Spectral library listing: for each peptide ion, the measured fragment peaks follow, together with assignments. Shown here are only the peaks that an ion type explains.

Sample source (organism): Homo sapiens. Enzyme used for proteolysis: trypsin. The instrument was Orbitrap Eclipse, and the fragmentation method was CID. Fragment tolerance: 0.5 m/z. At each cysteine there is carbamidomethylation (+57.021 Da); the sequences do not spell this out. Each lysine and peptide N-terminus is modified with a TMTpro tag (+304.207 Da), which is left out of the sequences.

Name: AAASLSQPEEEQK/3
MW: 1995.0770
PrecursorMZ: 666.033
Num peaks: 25
376.33 2 b1
394.51 9 b6-H2O++
403.33 9 b6++
447.37 3 b2
451.36 38 y1
452.38 5 y1 iso1
518.42 7 b3
523.63 23 y6-H2O++
532.56 100 y6++
579.52 22 y2
587.44 9 b4-H2O or y7-H2O++
596.52 11 y7++
605.48 7 b4
606.52 2 b4 iso1
708.53 15 y3
709.73 16 b11++
718.61 19 b5
719.53 6 b5 iso1
805.66 7 b6
806.51 2 b6 iso1
837.73 5 y4
915.67 11 b7-H2O
933.71 66 b7
934.69 44 b7 iso1
1063.74 19 y6
Chance of being right: 99%

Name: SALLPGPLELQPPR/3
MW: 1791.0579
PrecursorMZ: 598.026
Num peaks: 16
369.30 18 y3
475.41 8 y8++
497.36 5 y4
498.35 2 y4 iso1
552.47 100 y10++
576.50 9 b3
610.49 4 y5
648.51 5 b10++
689.60 71 b4
690.47 3 b4 iso1
712.56 2 b11++
739.59 3 y6
761.03 9 b12++
843.76 4 b6
949.77 4 y8
1103.78 3 y10
Chance of being right: 99%

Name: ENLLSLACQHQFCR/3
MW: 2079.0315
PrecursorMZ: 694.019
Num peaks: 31
335.27 13 y2
374.31 16 y5++
388.00 18 b4++
482.35 46 y3
518.29 25 y7++
523.44 17 b7++
548.45 50 b2
553.90 23 y8++
610.45 100 y4
653.92 42 y10++
661.56 93 b3
736.11 30 b10++
747.45 80 y5
758.06 12 y12-H2O++
774.62 41 b4
775.59 12 b4 iso1
800.01 50 b11++
824.27 13 y13++
858.50 12 y6-NH3
861.64 50 b5
873.64 12 b12++
875.53 37 y6
953.65 33 b13++
974.76 26 b6
1018.54 15 y7-NH3
1035.63 90 y7
1045.86 35 b7
1106.71 60 y8
1219.79 15 y9
1306.80 36 y10
1333.99 13 b9
Chance of being right: 99%

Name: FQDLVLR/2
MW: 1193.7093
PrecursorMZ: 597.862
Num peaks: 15
175.17 5 y1
483.37 3 y4-NH3
500.46 100 y4
580.71 15 b2
581.68 7 b2 iso1
588.95 16 precursor-H2O++
615.46 6 y5
695.47 97 b3
696.35 4 b3 iso1
743.72 8 y6
808.65 15 b4
890.69 6 b5-NH3
907.57 24 b5
1020.82 18 b6
1021.65 4 b6 iso1
Chance of being right: 99%